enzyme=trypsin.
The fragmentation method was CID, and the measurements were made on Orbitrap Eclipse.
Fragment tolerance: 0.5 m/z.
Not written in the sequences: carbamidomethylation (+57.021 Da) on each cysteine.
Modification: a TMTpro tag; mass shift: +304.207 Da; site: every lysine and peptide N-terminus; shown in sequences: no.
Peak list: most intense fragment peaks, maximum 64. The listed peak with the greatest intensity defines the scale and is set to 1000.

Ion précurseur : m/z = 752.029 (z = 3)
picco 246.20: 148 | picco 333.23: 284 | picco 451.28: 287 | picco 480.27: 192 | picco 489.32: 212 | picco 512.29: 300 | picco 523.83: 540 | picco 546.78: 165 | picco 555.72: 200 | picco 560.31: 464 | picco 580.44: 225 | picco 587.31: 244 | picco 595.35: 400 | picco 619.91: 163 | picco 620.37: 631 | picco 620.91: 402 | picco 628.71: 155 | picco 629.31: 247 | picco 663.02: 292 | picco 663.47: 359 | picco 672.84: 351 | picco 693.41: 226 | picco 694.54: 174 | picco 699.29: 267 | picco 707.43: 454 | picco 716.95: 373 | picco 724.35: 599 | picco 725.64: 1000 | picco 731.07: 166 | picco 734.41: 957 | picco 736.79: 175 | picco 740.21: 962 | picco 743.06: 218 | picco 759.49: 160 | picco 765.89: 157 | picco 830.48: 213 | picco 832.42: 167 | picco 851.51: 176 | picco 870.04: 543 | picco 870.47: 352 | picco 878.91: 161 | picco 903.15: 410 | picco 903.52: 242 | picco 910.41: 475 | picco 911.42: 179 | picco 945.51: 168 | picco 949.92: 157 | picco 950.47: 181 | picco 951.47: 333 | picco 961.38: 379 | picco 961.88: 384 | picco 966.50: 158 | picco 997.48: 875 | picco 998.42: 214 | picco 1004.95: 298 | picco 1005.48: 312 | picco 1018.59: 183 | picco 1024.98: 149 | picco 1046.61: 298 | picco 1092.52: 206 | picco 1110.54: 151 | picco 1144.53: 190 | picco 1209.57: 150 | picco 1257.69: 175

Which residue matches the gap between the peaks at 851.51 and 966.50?
The residue mass of aspartate (D) is 115.03, which matches the gap of 114.99.

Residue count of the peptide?
The peptide has 18 residues.

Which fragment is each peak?
y8 997.48
b10-H2O++ 620.37
y6 724.35
y7 910.41
b3 560.31
b4 707.43
y5 595.35
b15++ 961.88
b11++ 672.84
b16++ 1004.95
y3 333.23
b10++ 629.31
y12-H2O++ 693.41
y8 M+1 998.42
b13++ 830.48
b2 489.32
b9++ 555.72
y4 480.27
y9 1144.53
y7 M+1 911.42
b6 851.51
y13-H2O++ 736.79
b10 1257.69
b9-H2O++ 546.78
b14-H2O++ 878.91
b7 966.50
b9 1110.54
y2 246.20

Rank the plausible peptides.
- AIAFGSDGSFSWEDFSAR (near certain, 99%)

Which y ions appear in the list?
y2, y3, y4, y5, y6, y7, y8 and y9.